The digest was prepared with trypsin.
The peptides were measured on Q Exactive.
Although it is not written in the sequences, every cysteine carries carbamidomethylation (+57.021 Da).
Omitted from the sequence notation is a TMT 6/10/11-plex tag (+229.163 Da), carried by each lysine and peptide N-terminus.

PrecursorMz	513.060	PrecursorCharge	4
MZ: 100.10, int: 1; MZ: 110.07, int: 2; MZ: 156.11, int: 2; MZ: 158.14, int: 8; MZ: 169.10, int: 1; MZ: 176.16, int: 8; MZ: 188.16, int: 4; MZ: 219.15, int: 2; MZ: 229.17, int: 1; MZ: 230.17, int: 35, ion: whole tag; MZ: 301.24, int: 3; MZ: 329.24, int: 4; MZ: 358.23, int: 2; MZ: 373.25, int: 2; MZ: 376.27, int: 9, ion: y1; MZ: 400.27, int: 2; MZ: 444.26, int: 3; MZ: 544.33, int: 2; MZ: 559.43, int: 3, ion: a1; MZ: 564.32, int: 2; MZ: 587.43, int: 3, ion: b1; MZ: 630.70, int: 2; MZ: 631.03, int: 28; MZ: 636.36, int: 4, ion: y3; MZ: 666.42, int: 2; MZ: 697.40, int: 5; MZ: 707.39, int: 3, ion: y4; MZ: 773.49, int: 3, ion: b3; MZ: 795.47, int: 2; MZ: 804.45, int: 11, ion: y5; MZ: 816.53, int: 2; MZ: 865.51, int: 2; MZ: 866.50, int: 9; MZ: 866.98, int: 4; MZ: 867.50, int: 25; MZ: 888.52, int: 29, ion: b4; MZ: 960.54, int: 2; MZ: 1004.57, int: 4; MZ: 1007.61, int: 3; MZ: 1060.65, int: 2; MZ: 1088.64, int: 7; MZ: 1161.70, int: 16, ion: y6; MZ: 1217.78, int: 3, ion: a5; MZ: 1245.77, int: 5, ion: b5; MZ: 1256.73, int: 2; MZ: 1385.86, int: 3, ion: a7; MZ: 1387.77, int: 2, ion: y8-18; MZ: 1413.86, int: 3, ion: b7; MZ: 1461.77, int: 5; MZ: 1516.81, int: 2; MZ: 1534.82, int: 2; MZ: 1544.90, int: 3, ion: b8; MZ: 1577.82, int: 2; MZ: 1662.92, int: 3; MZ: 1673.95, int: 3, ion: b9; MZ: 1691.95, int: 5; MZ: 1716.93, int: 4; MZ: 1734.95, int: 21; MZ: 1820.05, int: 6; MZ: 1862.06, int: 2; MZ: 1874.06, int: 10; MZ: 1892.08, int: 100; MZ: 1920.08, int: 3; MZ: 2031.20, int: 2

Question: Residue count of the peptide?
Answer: A total of 10 residues.

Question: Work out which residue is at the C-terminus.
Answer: Lysine [K].

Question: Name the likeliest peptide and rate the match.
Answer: KGEDKPAMEK
Match probability: 0.99